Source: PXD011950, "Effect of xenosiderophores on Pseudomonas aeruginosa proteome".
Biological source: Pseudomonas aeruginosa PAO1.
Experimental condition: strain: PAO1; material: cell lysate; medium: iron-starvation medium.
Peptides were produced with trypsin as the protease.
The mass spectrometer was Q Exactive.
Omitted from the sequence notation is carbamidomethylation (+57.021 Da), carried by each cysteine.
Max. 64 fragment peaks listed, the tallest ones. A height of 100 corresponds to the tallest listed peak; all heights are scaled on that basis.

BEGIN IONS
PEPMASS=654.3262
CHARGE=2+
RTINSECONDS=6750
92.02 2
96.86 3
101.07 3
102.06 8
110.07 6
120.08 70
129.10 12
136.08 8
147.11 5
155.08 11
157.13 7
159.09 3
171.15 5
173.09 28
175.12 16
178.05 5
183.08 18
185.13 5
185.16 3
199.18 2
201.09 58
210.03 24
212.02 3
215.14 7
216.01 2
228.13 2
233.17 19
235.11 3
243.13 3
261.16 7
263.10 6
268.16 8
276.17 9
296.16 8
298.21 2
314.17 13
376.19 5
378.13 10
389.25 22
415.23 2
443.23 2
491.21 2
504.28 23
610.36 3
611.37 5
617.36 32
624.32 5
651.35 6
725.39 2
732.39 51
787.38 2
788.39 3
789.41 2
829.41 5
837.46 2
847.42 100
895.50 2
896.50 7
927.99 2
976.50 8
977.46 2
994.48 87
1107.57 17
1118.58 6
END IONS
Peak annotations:
175.12: y1+ +R
276.17: y2+ +T
389.25: y3+ +L
504.28: y4+ +D
617.36: y5+ +I
732.39: y6+ +D
847.42: y7+ +D
994.48: y8+ +F
1107.57: y9+ +L
201.09: b2+ +EA
314.17: b3+ +L
829.41: y7-H2O+
977.46: y8-NH3+
183.08: b2-H2O+
296.16: b3-H2O+
443.23: b4-H2O+
102.06: a1+
173.09: a2+
157.13: internal AL-CO
185.13: internal AL
215.14: internal LT
233.17: internal LF-CO
235.11: internal FD-CO
261.16: internal LF
263.10: internal FD
376.19: internal LFD
378.13: internal FDD
491.21: internal LFDD
120.08: imm F
Proposed sequence: EALFDDIDLTR
Conf.: confident, 99%
Alternative assignments: n/a
PTMs: none | Error: -2.0 ppm | Explained intensity: 79% | Bond coverage: 9 of 10 | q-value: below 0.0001 | Source protein: PvdL (pvdL, Q9I157) | Residues whose order the peaks leave open: E1-A2